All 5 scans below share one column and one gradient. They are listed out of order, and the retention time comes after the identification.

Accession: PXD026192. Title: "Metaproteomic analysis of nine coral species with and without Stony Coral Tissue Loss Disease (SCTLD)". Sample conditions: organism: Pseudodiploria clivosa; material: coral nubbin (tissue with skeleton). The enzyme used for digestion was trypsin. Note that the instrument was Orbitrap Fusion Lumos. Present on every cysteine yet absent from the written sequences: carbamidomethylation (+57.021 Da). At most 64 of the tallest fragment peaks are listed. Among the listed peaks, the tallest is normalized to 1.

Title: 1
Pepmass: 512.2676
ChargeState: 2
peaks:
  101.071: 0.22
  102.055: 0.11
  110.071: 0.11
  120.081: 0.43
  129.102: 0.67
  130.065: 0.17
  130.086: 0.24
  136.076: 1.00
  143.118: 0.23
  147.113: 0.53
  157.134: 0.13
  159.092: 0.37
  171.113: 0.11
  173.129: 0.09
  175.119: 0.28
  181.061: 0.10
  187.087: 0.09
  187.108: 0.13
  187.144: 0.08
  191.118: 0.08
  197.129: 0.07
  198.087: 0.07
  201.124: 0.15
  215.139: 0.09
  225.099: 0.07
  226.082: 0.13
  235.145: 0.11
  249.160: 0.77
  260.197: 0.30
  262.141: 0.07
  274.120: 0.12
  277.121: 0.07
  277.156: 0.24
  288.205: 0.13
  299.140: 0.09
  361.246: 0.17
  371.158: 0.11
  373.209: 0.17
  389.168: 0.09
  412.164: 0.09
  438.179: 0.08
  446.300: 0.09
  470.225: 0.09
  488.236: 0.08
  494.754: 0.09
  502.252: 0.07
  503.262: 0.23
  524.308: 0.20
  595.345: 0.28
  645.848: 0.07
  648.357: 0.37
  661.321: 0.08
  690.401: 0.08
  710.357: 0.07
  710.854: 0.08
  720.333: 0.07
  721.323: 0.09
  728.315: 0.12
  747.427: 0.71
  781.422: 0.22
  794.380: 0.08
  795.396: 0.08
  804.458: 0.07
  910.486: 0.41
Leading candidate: QNWAYTLK
Chance of being right: 0.99
Alternative assignments: nothing close
Peak labels:
- 147.113: y1 +K
- 260.197: y2 +L
- 361.246: y3 +T
- 524.308: y4 +Y
- 595.345: y5 +A
- 781.422: y6 +W
- 129.102: y1-H2O
- 130.086: y1-NH3
- 225.099: b2-H2O
- 226.082: b2-NH3
- 412.164: b3-NH3
- 101.071: a1
- 503.262: precursor-H2O++
- 136.076: imm. Y
- 159.092: imm. W
Elution time: 37.0 minutes

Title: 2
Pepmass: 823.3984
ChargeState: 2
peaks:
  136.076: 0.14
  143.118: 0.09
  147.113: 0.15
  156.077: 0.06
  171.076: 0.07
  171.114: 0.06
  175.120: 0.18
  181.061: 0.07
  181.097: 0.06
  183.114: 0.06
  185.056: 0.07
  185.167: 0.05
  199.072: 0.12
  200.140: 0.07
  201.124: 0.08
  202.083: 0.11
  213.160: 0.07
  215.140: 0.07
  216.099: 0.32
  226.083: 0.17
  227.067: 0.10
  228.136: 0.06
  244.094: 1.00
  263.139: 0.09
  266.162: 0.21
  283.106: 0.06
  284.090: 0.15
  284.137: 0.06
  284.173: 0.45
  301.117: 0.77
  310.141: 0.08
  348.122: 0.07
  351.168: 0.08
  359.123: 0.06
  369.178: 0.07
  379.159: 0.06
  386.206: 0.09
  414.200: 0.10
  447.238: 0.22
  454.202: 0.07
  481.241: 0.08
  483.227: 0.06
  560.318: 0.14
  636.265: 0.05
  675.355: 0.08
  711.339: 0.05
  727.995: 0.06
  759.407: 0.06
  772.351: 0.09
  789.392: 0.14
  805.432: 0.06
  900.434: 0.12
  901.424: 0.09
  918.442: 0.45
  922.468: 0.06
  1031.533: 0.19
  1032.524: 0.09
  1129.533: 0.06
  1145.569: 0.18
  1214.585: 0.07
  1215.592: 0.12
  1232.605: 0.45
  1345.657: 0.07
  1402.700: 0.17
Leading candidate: NEGLSNIENDLYHK
Chance of being right: 0.99
Alternative assignments: nothing close
Peak labels:
- 147.113: y1 +K
- 284.173: y2 +H
- 447.238: y3 +Y
- 560.318: y4 +L
- 675.355: y5 +D
- 789.392: y6 +N
- 918.442: y7 +E
- 1031.533: y8 +I
- 1145.569: y9 +N
- 1232.605: y10 +S
- 1345.657: y11 +L
- 1402.700: y12 +G
- 244.094: b2 +NE
- 301.117: b3 +G
- 414.200: b4 +L
- 266.162: y2-H2O
- 772.351: y6-NH3
- 900.434: y7-H2O
- 901.424: y7-NH3
- 1214.585: y10-H2O
- 1215.592: y10-NH3
- 226.083: b2-H2O
- 227.067: b2-NH3
- 283.106: b3-H2O
- 284.090: b3-NH3
- 483.227: b5-H2O
- 711.339: b7-NH3
- 216.099: a2
- 386.206: a4
- 143.118: int GL-CO
- 171.114: int GL
- 183.114: int LS-H2O
- 200.140: int NI-CO
- 201.124: int LS
- 202.083: int SN
- 228.136: int NI
- 359.123: int END
- 136.076: imm. Y
Elution time: 43.0 minutes

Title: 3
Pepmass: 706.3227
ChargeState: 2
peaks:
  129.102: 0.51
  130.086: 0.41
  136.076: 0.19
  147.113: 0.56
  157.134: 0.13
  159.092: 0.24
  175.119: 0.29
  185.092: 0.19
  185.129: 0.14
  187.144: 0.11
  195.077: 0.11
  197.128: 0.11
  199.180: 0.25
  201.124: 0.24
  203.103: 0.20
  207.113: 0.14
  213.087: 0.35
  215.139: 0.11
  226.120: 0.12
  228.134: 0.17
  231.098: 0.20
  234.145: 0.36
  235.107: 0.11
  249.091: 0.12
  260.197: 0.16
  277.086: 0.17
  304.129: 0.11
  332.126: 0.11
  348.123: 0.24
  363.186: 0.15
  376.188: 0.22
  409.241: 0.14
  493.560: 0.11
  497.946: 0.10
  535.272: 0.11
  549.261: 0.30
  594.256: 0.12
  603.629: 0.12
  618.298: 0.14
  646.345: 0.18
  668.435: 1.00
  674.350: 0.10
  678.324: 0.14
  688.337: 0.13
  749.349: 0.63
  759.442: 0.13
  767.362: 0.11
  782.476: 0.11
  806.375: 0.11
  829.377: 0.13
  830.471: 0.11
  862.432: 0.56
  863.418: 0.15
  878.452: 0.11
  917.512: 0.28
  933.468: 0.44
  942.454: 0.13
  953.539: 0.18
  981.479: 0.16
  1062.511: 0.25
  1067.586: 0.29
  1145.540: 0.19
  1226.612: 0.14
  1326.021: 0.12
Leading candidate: TTM[Oxidation]EAIAEWESK
Chance of being right: 0.99
Alternative assignments: nothing close
Peak labels:
- 147.113: y1 +K
- 234.145: y2 +S
- 363.186: y3 +E
- 749.349: y6 +AEW
- 862.432: y7 +I
- 933.468: y8 +A
- 1062.511: y9 +E
- 203.103: b2 +TT
- 129.102: y1-H2O
- 130.086: y1-NH3
- 1145.540: y10-CH4SO
- 185.092: b2-H2O
- 332.126: b3-H2O
- 348.123: int M[Oxidation]EA
- 159.092: imm. W
Elution time: 37.2 minutes

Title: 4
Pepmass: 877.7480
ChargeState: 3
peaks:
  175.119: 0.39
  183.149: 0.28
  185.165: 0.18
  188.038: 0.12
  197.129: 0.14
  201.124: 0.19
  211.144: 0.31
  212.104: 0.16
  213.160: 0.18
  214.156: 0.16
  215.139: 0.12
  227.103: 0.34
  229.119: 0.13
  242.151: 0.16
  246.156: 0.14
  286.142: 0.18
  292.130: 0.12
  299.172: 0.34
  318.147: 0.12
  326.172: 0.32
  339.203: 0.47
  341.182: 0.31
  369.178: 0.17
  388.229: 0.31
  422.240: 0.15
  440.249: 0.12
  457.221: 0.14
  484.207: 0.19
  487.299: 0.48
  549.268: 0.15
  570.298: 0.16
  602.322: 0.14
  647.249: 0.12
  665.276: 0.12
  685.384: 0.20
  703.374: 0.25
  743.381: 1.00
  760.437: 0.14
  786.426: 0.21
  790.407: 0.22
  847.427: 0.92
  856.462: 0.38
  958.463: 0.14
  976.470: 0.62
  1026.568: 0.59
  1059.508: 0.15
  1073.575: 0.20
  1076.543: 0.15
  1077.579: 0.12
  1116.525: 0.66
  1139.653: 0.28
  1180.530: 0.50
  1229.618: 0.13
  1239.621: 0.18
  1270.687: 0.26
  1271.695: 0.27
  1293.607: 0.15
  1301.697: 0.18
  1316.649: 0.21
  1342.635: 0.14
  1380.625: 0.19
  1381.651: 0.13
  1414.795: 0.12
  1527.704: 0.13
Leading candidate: ESGIDYPIQTFSIGM[Oxidation]EGSTDVAAAR
Chance of being right: 0.99
Alternative assignments: nothing close
Peak labels:
- 175.119: y1 +R
- 246.156: y2 +A
- 388.229: y4 +AA
- 487.299: y5 +V
- 602.322: y6 +D
- 703.374: y7 +T
- 790.407: y8 +S
- 847.427: y9 +G
- 976.470: y10 +E
- 1180.530: y12 +GM[Oxidation]
- 1293.607: y13 +I
- 1380.625: y14 +S
- 1527.704: y15 +F
- 665.276: b6
- 958.463: y10-H2O
- 1059.508: y11-CH4SO
- 1116.525: y12-CH4SO
- 1229.618: y13-CH4SO
- 1316.649: y14-CH4SO
- 369.178: b4-H2O
- 484.207: b5-H2O
- 242.151: int VAA
- 286.142: int GID
- 318.147: int IGM[Oxidation]
- 339.203: int PIQ
- 440.249: int PIQT
Elution time: 56.4 minutes

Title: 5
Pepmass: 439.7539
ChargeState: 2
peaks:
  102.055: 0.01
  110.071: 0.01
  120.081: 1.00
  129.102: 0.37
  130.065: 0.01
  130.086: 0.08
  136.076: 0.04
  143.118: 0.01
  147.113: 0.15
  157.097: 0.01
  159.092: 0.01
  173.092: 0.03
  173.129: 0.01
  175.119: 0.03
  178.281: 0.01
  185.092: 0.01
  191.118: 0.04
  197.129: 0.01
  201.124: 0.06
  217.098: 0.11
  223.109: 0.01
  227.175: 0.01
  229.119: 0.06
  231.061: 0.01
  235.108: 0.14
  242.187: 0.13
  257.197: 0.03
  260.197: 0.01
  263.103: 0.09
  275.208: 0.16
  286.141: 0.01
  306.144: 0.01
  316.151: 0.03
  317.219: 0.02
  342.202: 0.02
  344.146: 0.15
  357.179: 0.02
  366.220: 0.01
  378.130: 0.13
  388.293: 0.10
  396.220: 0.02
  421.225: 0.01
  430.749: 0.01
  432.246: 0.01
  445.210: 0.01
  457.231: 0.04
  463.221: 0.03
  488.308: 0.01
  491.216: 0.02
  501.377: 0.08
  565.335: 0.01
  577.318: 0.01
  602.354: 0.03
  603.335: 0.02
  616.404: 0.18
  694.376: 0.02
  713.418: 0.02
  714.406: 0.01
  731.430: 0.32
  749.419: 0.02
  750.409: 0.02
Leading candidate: FDDLIKK
Chance of being right: 0.98
Alternative assignments: nothing close
Peak labels:
- 147.113: y1 +K
- 275.208: y2 +K
- 388.293: y3 +I
- 501.377: y4 +L
- 616.404: y5 +D
- 731.430: y6 +D
- 366.220: y6++
- 263.103: b2 +FD
- 378.130: b3 +D
- 491.216: b4 +L
- 129.102: y1-H2O
- 130.086: y1-NH3
- 257.197: y2-H2O
- 713.418: y6-H2O
- 714.406: y6-NH3
- 235.108: a2
- 463.221: a4
- 430.749: precursor-H2O++
- 201.124: int DL-CO
- 227.175: int LI
- 229.119: int DL
- 231.061: int DD
- 242.187: int IK
- 342.202: int DLI
- 344.146: int DDL
- 457.231: int DDLI
- 120.081: imm. F
Elution time: 31.2 minutes